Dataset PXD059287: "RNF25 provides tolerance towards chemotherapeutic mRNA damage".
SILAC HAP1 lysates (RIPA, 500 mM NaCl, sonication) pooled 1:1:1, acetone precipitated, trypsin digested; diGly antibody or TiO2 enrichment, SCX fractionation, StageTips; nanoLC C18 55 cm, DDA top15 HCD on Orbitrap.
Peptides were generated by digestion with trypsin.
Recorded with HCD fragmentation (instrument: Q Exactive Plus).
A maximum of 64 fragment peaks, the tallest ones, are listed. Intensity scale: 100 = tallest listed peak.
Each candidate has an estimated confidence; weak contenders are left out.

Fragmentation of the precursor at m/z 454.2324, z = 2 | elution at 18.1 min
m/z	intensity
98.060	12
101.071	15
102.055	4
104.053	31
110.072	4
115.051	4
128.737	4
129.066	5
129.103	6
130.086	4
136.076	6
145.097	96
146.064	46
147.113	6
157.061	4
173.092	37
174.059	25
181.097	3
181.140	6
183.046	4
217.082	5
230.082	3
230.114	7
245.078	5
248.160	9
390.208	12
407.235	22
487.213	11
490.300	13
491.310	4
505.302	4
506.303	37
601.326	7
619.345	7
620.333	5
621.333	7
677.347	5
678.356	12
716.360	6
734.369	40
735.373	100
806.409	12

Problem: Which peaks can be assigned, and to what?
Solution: 101.071 internal AG-CO, 102.055 imm(E), 115.051 internal GG, 129.066 internal AG, 145.097 a2, 173.092 b2, 181.140 y1, 230.114 b3, 390.208 y3-NH3, 407.235 y3, 506.303 y4, 621.333 y5, 678.356 y6, 735.373 y7, 806.409 y8

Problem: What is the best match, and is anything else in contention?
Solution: TAGGDVPER[Label:13C(6)] - near certain, 99%

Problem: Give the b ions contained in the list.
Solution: b2 and b3.

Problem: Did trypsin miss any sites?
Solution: None.

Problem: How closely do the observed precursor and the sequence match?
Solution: Taking 454.2324 as the calculated m/z, the error equals 0.0 ppm.

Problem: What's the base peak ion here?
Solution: m/z 735.373 is assigned as y7, that is, the last 7 residues (GGDVPER), charge 1+.